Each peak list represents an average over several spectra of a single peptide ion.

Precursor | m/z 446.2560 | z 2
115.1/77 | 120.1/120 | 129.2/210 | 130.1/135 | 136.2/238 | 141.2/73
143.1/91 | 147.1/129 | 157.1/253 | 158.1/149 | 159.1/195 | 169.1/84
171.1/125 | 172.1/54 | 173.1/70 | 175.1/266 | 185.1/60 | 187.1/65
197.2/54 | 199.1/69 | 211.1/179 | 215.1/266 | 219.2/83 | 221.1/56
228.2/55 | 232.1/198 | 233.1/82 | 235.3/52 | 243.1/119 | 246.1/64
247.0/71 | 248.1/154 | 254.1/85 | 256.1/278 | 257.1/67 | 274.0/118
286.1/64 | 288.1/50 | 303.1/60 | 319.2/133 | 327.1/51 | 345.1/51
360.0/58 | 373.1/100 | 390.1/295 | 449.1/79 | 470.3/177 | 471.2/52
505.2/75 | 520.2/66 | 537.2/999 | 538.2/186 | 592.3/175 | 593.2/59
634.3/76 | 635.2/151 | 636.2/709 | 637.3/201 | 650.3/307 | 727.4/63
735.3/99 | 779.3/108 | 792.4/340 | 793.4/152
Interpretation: VGVVFSAGR
Probability correct: 99%
Other candidates: n/a
PTMs: none
Molecular formula: C40H66N12O11
Theoretical neutral mass: 890.4974 Da
Annotated peaks: 175.1: y1, 232.1: y2, 303.1: y3, 390.1: y4, 537.2: y5, 636.2: y6, 735.3: y7, 792.4: y8, 157.1: b2, 256.1: b3, 215.1: y2-NH3, 286.1: y3-NH3, 520.2: y5-NH3, 228.2: a3, 327.1: a4, 120.1: F immonium, 538.2: y5+i, 637.3: y6+i, 793.4: y8+i

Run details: The sample under study is from Zea mays. The spectra were recorded with HCD fragmentation. MS2 resolution: low (0.5 m/z tolerance).